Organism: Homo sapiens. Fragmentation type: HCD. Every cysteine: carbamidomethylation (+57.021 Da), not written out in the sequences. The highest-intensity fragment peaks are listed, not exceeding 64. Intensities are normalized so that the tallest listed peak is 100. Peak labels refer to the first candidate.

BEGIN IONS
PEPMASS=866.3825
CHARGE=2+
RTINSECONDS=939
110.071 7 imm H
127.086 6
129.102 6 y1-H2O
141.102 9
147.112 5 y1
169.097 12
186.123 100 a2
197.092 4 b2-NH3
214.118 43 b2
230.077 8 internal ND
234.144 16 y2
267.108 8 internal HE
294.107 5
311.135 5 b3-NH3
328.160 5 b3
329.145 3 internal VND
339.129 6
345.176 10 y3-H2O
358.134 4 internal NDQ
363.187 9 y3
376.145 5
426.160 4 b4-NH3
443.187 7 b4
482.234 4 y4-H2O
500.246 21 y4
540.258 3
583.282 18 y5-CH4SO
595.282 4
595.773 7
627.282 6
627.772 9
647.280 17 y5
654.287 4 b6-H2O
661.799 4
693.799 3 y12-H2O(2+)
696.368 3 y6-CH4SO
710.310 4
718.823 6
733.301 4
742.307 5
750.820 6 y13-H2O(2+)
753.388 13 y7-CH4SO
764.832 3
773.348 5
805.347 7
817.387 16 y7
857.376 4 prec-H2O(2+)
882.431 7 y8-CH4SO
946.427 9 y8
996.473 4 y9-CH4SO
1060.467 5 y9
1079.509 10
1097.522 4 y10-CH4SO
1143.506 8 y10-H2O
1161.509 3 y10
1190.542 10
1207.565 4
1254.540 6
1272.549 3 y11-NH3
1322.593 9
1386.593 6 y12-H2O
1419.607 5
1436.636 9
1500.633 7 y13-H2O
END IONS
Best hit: NVNDQTNEGIM(+15.99)HESK, 99%
Modifications: oxidation on M11 | Calculated mass: 1730.7530 Da | Error: -1.5 ppm | Matched intensity: 72% | Bonds covered: 12 of 14 | Protein match: Carbamoyl-phosphate synthase [ammonia], mitochondrial (CPS1, P31327) | Residues: 355-369 | Observed mass: 1730.750 Da | Residues whose order the peaks leave open: N1-V2, G9-I10